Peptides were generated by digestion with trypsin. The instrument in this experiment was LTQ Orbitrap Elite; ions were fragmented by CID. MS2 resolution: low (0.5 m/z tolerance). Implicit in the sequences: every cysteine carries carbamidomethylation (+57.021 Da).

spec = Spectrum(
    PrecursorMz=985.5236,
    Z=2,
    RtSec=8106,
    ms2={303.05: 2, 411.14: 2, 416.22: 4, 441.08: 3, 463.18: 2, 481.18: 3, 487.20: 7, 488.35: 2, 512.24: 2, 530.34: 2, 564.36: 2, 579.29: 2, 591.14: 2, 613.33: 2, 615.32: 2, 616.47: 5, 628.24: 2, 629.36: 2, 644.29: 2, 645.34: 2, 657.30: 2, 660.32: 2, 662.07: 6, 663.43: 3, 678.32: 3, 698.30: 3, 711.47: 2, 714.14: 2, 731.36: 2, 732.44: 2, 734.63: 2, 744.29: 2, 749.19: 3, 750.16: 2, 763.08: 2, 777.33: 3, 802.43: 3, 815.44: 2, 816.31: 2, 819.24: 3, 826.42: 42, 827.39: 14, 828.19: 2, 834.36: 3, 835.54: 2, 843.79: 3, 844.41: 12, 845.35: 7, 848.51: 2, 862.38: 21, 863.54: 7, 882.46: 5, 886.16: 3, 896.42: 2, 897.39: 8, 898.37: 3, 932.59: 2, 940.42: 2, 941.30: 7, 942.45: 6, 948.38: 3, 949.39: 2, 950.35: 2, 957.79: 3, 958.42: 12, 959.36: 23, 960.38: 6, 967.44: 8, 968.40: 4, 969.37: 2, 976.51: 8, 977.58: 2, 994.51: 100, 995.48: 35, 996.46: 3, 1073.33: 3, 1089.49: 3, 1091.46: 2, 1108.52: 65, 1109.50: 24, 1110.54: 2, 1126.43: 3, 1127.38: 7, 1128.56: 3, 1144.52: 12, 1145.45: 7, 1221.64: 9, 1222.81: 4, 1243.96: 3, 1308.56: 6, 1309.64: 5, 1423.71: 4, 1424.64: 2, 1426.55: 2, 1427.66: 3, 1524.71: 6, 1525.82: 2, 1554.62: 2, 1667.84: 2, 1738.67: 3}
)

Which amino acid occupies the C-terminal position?
R (arginine).

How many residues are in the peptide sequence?
19 residues.

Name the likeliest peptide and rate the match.
* AQVFTDSLNPAPLEALAGR	99%

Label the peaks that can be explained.
303.05 y3; 416.22 y4; 487.20 y5; 826.42 y8; 897.39 y9; 994.51 y10; 1108.52 y11; 1221.64 y12; 1423.71 y14; 1524.71 y15; 749.19 b7; 862.38 b8; 1073.33 b10; 1144.52 b11; 1554.62 b15; 1667.84 b16; 644.29 b6-H2O; 645.34 b6-NH3; 844.41 b8-H2O; 958.42 b9-H2O; 959.36 b9-NH3; 1126.43 b11-H2O; 834.36 a8; 948.38 a9; 488.35 y5 M+1; 750.16 b7 M+1; 827.39 y8 M+1; 863.54 b8 M+1; 898.37 y9 M+1; 960.38 b9-NH3 M+1; 995.48 y10 M+1; 1109.50 y11 M+1; 1145.45 b11 M+1; 1222.81 y12 M+1; 1424.64 y14 M+1; 1525.82 y15 M+1

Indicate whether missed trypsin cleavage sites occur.
Zero.

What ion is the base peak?
Ion y10 is the peak at m/z 994.51: the last 10 residues (PAPLEALAGR), charge 1+.